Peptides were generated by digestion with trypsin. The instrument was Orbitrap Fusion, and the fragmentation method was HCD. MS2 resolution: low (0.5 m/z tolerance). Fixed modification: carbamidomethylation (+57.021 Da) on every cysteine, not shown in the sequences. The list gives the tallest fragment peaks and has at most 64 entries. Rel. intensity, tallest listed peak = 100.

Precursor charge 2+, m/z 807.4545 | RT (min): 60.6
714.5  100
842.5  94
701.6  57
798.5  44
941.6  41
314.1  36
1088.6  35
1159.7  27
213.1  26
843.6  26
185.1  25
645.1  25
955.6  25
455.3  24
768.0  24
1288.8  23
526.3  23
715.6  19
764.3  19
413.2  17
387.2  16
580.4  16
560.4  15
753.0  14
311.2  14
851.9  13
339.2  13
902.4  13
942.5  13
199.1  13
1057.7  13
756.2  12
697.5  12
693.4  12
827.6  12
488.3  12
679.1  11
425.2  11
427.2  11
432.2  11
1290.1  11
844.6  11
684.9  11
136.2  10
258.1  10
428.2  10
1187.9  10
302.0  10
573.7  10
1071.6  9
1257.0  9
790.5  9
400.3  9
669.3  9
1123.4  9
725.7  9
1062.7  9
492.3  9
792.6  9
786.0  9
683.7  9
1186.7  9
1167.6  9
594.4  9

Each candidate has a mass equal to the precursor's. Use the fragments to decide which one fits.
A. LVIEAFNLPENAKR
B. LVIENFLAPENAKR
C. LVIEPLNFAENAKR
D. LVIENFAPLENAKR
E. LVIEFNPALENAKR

Select A (LVIEAFNLPENAKR). Match counts for b and y ions: 13 for A, 9 for B, 9 for C, 9 for D and 8 for E.

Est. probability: 0.99
Fragment annotation: a2 (185.1), b2 (213.1), b4 (455.3), y4 (488.3), b5 (526.3), y10++ (580.4), y11++ (645.1), y12++ (701.6), y6 (714.5), y6 M+1 (715.6), precursor-H2O++ (798.5), y7 (827.6), y8 (941.6), y8 M+1 (942.5), y9-NH3 (1071.6), y9 (1088.6), y10 (1159.7), y11 (1288.8)